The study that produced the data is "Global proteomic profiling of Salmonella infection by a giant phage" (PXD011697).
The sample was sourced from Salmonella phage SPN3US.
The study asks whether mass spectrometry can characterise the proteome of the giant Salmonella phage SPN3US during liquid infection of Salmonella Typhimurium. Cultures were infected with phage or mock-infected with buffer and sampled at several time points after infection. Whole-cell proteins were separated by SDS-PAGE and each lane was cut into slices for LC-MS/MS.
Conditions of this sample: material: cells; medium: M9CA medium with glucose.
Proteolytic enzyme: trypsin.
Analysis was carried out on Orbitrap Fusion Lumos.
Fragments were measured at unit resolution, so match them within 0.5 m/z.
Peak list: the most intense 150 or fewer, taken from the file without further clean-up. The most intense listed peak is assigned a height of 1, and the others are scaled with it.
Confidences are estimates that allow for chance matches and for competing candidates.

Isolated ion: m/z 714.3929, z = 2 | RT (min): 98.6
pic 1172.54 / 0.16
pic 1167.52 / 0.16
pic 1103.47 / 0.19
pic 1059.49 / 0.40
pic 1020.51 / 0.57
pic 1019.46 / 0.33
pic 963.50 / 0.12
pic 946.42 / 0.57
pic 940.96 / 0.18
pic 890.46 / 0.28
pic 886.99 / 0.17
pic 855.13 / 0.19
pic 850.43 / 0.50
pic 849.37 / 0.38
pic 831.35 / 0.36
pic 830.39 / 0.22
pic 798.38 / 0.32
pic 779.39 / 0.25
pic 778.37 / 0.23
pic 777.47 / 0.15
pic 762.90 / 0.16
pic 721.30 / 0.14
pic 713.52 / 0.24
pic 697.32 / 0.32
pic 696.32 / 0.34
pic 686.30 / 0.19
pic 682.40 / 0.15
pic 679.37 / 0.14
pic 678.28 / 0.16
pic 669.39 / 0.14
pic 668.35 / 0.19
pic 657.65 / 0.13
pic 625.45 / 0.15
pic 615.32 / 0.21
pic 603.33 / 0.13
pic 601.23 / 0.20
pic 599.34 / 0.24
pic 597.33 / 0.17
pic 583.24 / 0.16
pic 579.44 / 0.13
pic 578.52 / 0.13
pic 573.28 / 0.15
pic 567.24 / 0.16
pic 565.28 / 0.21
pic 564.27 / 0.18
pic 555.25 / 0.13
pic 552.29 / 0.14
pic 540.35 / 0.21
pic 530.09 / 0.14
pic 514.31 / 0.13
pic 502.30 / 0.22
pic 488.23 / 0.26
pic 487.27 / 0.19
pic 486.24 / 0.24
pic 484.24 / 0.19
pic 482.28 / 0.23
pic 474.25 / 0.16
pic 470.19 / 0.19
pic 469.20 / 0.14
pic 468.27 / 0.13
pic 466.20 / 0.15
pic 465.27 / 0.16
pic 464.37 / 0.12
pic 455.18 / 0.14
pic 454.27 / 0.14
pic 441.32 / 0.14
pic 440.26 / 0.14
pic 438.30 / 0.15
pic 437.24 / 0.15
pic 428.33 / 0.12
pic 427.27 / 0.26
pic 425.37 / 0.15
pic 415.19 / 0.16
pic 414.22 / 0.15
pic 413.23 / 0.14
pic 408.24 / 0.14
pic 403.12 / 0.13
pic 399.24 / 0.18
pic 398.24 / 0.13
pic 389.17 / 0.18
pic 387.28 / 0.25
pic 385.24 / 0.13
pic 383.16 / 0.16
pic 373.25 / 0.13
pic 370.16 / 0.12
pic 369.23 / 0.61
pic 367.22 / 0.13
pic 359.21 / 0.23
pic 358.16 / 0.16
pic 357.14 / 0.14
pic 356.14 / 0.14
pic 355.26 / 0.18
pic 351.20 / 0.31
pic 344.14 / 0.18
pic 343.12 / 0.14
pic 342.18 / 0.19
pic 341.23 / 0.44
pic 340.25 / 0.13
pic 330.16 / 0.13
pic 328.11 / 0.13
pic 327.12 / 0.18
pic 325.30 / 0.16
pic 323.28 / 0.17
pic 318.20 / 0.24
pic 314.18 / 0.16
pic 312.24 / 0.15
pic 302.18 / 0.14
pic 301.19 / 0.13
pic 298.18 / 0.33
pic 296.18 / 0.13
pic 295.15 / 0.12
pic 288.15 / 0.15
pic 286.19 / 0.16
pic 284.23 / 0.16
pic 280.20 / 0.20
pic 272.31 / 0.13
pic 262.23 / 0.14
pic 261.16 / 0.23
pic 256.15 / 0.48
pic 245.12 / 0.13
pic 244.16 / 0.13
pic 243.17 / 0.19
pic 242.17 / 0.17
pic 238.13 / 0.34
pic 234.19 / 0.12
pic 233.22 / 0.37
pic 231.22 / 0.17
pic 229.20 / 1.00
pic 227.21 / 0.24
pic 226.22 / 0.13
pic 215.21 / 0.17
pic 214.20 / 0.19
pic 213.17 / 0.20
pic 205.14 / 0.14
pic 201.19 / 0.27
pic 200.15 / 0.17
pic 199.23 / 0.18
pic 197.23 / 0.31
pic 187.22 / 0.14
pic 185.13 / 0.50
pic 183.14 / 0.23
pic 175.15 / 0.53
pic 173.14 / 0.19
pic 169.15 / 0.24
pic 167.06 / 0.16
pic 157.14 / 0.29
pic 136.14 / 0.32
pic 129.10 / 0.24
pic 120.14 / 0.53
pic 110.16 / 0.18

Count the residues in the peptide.
Its length is 13 residues.

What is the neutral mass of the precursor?
It comes to 1426.771 Da, via (m/z − 1.00728) × 2.

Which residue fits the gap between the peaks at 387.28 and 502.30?
Peak-to-peak difference 115.02; matches aspartate (D), residue mass 115.03.

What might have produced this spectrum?
PSALIDSEIDVLR
Assignment confidence: high, 99%
Could also be: none close

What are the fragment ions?
- b4+, 369.23
- y8+, 946.42
- y1+, 175.15
- b2+, 185.13
- b3+, 256.15
- a4+, 341.23
- y9+, 1059.49
- y7+, 831.35
- b3-H2O+, 238.13
- b4-H2O+, 351.20
- a2+ or y1-H2O+, 157.14
- y3+, 387.28
- b5+, 482.28
- y4+, 502.30
- y5+, 615.32
- b6+, 597.33
- b2-H2O+, 167.06
- y2+, 288.15
- a5+, 454.27
- b4+ M+1, 370.16
- b5-H2O+, 464.37